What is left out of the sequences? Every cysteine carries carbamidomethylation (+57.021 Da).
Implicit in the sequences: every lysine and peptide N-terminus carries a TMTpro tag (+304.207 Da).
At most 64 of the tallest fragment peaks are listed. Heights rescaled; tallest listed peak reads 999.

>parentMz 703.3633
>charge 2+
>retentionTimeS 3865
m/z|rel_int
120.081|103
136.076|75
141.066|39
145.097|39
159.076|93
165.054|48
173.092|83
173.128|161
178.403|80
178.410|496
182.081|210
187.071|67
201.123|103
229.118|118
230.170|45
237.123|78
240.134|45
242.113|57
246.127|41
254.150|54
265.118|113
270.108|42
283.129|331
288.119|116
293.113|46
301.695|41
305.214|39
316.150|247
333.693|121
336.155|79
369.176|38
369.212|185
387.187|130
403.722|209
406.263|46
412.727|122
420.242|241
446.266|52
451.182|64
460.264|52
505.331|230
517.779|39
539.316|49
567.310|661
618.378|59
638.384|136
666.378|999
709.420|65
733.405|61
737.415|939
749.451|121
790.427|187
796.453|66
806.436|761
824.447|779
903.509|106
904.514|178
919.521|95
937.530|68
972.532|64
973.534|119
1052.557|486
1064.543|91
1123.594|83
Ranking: {"DFVASIDATY": 0.99}
Elemental formula: C58[13C]7H97N11[15N]2O21; Theoretical neutral mass: 1404.7098 Da; Intensity explained: 71%; Bonds covered: 9 of 9; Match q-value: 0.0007; Protein match: DNA replication licensing factor MCM3 (MCM3, P25205); Location: 82-91; Protein's organism: Homo sapiens; Precursor neutral mass: 1404.712 Da; Cleavage: one end was not made by the enzyme
Labelled peaks: 120.081 is immonium F, 136.076 is immonium Y, 141.066 is internal AS-H2O, 145.097 is internal AT-CO, 159.076 is internal AS, 173.092 is internal AT, 173.128 is internal SI-CO, 182.081 is y_1, 187.071 is internal DA, 201.123 is internal SI, 229.118 is internal ID, 265.118 is y_2-H2O, 270.108 is internal DAT-H2O, 283.129 is y_2, 288.119 is internal DAT, 305.214 is tag ion, 316.150 is internal SID, 336.155 is y_3-H2O, 387.187 is internal ASID, 420.242 is b_1, 451.182 is y_4-H2O, 539.316 is a_2, 567.310 is b_2, 638.384 is a_3, 666.378 is b_3, 709.420 is a_4, 737.415 is b_4, 796.453 is a_5, 806.436 is b_5-H2O, 824.447 is b_5, 919.521 is b_6-H2O, 937.530 is b_6, 1052.557 is b_7, 1123.594 is b_8

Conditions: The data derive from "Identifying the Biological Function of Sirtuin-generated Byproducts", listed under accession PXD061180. Species: Homo sapiens. The sample: strain: HCT116; material: cell lysate; extract: soluble fraction after 48-58 °C heat gradient; multiplexed treatments: water control, O-acetyl-ADP-ribose, ADP-ribose, nicotinamide, NAD, AMP (1 mM each). The protease here was trypsin. Instrument: Orbitrap Fusion Lumos; fragmentation: HCD.